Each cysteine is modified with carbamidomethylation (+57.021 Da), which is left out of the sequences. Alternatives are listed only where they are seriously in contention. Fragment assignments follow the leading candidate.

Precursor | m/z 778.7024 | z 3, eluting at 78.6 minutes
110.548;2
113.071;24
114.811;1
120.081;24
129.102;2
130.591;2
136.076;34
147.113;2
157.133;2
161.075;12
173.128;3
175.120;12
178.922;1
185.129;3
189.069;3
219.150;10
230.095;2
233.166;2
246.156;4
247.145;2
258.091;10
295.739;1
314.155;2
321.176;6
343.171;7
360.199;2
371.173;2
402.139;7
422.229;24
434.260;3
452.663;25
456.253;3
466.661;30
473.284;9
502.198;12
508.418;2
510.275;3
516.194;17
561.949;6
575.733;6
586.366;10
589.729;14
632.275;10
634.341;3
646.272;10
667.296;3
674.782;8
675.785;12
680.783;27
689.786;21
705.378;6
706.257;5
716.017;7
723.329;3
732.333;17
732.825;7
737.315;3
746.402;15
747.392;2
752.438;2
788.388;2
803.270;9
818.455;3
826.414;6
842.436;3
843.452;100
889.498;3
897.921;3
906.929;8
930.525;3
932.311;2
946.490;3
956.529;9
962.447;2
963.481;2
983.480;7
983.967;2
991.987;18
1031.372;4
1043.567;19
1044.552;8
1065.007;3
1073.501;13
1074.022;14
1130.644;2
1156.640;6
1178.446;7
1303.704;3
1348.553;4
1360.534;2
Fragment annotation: y1 +R (175.120), y2 +A (246.156), y3 +N (360.199), y4 +L (473.284), y5 +I (586.366), y6 +C (746.402), y7 +P (843.452), y7^2 (422.229), y8 +L (956.529), y9 +S (1043.567), y10 +L (1156.640), y11 +F (1303.704), y15^2 (906.929), y16^2 +I (963.481), y17^2 +G (991.987), y18^2 +Y (1073.501), y18^3 (716.017), b2 +GM (189.069), b7 (803.270), b8 +E (932.311), b9 +V (1031.372), b10 +F (1178.446), y3-17 (343.171), y4-17 (456.253), y7-17 (826.414), y15-18^2 (897.921), y17-17^2 (983.480), y18-17^2 (1065.007), b12-18 (1360.534), a2 (161.075), VF-28 internal (219.150), PC-28 internal (230.095), VF internal (247.145), PC internal (258.091), LPC internal (371.173), immonium F (120.081), immonium Y (136.076)
Putative IDs:
1) GMYGIENEVFLSLPCILNAR with a calcium ion in place of two protons (+37.947 Da) (unlocalised): fairly high, 90%
From protein: L-lactate dehydrogenase B chain (LDHB, P07195)
Taxon: Homo sapiens
Measured neutral mass: 2333.085 Da

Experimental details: Origin (species): Homo sapiens. Sample conditions: run type: fraction series; material: kidney cortex biopsy, pooled; fraction: gel slice 17. enzyme=trypsin. The peptides were measured on Q Exactive HF.